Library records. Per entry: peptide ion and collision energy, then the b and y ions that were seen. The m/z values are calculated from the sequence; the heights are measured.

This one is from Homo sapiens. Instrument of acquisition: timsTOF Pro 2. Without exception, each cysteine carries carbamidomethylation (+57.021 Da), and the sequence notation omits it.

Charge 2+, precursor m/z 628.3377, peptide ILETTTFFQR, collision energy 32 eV
227.175 100 b2
450.246 75 y3
597.314 51 y4
698.362 49 y5
799.410 50 y6
900.457 79 y7
1029.500 97 y8
1142.584 55 y9

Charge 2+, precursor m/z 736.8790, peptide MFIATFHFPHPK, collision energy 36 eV
244.166 92 y2
279.116 69 b2
381.224 74 y3
392.200 80 b3
463.237 58 b4
478.277 69 y4
625.346 67 y5
762.405 65 y6
848.412 100 b7
995.481 78 b8
1010.521 42 y8
1081.558 11 y9
1194.642 48 y10
1229.592 55 b10

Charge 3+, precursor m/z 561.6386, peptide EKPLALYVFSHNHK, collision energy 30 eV
385.191 100 y6++
516.257 93 y8++
535.274 21 y4
539.319 56 b5
608.317 96 y10++
622.306 59 y5
652.403 74 b6
700.372 89 b12++
713.385 87 y12++
769.374 82 y6
815.466 20 b7
868.442 69 y7
914.535 64 b8
1031.506 60 y8
1144.590 35 y9
1215.627 22 y10
1328.711 44 y11

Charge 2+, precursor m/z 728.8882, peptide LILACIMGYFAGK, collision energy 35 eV
204.134 7 y2
227.175 60 b2
340.259 42 b3
411.297 66 b4
422.240 62 y4
571.327 75 b5
585.303 52 y5
642.325 100 y6
684.411 55 b6
773.365 66 y7
815.452 38 b7
872.473 34 b8
886.449 66 y8
1046.480 49 y9
1117.517 76 y10
1230.601 84 y11

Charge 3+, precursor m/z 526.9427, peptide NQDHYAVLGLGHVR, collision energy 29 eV
291.180 41 y5++
329.633 4 b5++
365.151 42 b6++
376.232 40 y7++
411.246 41 y3
425.767 41 y8++
461.285 38 y9++
468.268 50 y4
581.352 44 y5
611.346 8 y11++
638.373 100 y6
658.258 49 b5
668.860 12 y12++
729.295 61 b6
751.457 29 y7
828.363 57 b7
850.526 24 y8
921.563 32 y9
941.448 29 b8
998.469 34 b9
1084.626 28 y10
1111.553 26 b10

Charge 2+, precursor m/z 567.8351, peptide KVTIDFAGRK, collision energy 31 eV
431.272 42 y4
442.302 56 b4
557.329 22 b5
578.341 49 y5
693.368 69 y6
907.500 100 y8
988.557 43 b9

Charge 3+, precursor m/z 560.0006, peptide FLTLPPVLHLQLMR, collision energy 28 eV
261.160 15 b2
362.207 22 b3
455.768 19 y7++
505.302 12 y8++
547.302 2 y4
553.829 67 y9++
602.355 100 y10++
658.897 10 y11++
660.386 23 y5
709.421 16 y12++
797.445 13 y6
910.529 6 y7
1009.598 13 y8
1106.650 6 y9
1203.703 14 y10

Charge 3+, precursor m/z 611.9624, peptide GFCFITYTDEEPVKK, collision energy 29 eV
365.128 38 b3
471.329 54 y4
473.248 59 y8++
512.196 54 b4
554.780 100 y9++
600.372 72 y5
605.304 96 y10++
661.846 57 y11++
726.328 35 b6
729.414 28 y6
735.380 58 y12++
815.395 93 y13++
844.387 74 b14++
844.441 90 y7
945.489 81 y8
1108.552 65 y9
1209.600 46 y10
1322.684 31 y11

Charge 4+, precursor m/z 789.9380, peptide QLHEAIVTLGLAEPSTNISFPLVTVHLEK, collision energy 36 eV
579.289 59 b5
688.383 98 b13++
726.414 56 y6
791.441 76 b7
825.483 31 y7
891.493 100 y16++
892.489 60 b8
956.015 48 y17++
1035.620 22 y9
1182.688 21 y10
1269.720 26 y11